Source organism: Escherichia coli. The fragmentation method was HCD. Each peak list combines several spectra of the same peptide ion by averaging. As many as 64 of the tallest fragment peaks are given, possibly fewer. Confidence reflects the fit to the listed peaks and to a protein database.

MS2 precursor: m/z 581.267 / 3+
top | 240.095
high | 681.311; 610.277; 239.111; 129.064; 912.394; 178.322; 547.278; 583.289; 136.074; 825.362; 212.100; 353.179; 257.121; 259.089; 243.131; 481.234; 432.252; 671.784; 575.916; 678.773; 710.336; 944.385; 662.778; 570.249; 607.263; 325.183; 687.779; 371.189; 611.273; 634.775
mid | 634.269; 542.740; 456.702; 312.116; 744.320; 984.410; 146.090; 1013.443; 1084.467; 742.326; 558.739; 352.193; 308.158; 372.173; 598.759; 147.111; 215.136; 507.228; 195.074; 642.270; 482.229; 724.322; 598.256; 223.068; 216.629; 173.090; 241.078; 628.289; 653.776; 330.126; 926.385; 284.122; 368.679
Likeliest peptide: (+57.02)-AQIEETTSDYDREK
Confidence: 99%
Modified residues: carbamidomethylation on the N-terminus
Elemental formula: C71H112N20O31
Theoretical neutral mass: 1740.7802 Da
Bonds covered: 10 of 13
Order not fixed by the main ion series: I3-E5, R12-E13
Fragment annotation:
* 240.095 = b2-NH3
* 610.277 = b5-H2O
* 239.111 = b2-H2O
* 129.064 = b1
* 912.394 = y7
* 547.278 = y4
* 136.074 = Y immonium
* 825.362 = y6
* 353.179 = b3-NH3
* 257.121 = b2
* 259.089 = int. EE
* 243.131 = int. IE
* 481.234 = b4-H2O
* 432.252 = y3
* 710.336 = y5
* 371.189 = int. QIE
* 611.273 = b5-H2O M+1
* 456.702 = y7^2
* 1013.443 = y8
* 352.193 = b3-H2O
* 372.173 = int. IEE
* 147.111 = y1
* 215.136 = int. IE-CO
* 507.228 = y8^2
* 216.629 = y3^2
* 241.078 = int. EE-H2O
* 628.289 = b5